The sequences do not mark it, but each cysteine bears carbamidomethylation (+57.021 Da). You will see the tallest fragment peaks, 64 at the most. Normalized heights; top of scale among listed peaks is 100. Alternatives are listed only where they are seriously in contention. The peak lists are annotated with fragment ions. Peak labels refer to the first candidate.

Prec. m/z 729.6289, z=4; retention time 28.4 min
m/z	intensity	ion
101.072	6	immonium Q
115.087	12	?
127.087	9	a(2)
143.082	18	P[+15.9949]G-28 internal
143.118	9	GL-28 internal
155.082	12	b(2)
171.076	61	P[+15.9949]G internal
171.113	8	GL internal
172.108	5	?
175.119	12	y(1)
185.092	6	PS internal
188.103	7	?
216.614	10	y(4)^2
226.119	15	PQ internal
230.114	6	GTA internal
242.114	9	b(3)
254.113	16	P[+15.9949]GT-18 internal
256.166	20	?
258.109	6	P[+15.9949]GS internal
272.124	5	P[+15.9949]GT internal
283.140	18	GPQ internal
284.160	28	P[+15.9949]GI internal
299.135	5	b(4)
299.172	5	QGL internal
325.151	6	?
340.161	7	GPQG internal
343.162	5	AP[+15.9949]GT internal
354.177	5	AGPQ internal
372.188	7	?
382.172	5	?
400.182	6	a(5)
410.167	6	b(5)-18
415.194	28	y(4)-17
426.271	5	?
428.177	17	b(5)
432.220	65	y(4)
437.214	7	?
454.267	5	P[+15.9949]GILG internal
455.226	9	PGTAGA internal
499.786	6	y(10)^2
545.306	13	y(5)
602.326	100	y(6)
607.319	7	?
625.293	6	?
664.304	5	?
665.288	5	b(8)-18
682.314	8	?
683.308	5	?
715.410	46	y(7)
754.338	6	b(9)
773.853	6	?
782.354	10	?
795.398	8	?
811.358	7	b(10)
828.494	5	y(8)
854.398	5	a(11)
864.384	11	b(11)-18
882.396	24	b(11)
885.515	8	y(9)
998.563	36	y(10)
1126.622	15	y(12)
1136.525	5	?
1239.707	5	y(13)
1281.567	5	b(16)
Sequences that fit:
1) GPSGEPGTAGAP[+15.9949]GTAGPQGLLGAP[+15.9949]GILGLP[+15.9949]GSR: likely
Measured neutral mass: 2914.486 Da

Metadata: The sample derives from Mus musculus. Sample conditions: material: plantaris tendon; genotype: scleraxis mutant; treatment: mechanical overload; time: 7 days overload; extract: 4 M guanidine-HCl soluble fraction. The proteins had been digested by trypsin. Which instrument? Q Exactive.